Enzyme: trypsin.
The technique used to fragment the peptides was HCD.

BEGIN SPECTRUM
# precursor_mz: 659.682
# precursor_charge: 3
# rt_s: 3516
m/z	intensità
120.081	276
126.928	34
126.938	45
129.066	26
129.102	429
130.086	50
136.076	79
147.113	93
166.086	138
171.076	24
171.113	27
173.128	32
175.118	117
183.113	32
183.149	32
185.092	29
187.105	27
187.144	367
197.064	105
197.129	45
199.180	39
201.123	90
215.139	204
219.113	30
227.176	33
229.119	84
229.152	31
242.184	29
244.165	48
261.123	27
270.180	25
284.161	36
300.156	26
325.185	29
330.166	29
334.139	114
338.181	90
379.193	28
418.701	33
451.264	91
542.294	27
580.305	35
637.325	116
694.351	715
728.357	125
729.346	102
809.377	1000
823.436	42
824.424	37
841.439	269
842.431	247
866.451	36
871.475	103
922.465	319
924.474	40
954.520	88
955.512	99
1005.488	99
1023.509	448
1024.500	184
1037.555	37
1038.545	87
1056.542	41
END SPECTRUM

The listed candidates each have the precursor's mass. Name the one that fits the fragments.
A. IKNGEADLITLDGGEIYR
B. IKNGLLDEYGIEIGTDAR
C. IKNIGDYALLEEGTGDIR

A - IKNGEADLITLDGGEIYR. Matched b and y ions stand at 14 for A, 3 for B and 2 for C.

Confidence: 0.99
Annotation:
m/z 136.076: imm(Y)
m/z 175.118: y1
m/z 187.144: IT-CO internal
m/z 197.129: IT-H2O internal
m/z 199.180: LI-CO internal
m/z 201.123: DL-CO internal
m/z 215.139: IT internal
m/z 227.176: LI internal
m/z 229.119: DL internal
m/z 242.184: b2
m/z 300.156: ADL internal
m/z 330.166: TLD internal
m/z 338.181: y2
m/z 451.264: y3
m/z 542.294: b5
m/z 580.305: y4
m/z 637.325: y5
m/z 694.351: y6
m/z 728.357: b7
m/z 809.377: y7
m/z 823.436: b8-H2O
m/z 824.424: b8-NH3
m/z 841.439: b8
m/z 922.465: y8
m/z 954.520: b9
m/z 1005.488: y9-H2O
m/z 1023.509: y9
m/z 1037.555: b10-H2O
m/z 1038.545: b10-NH3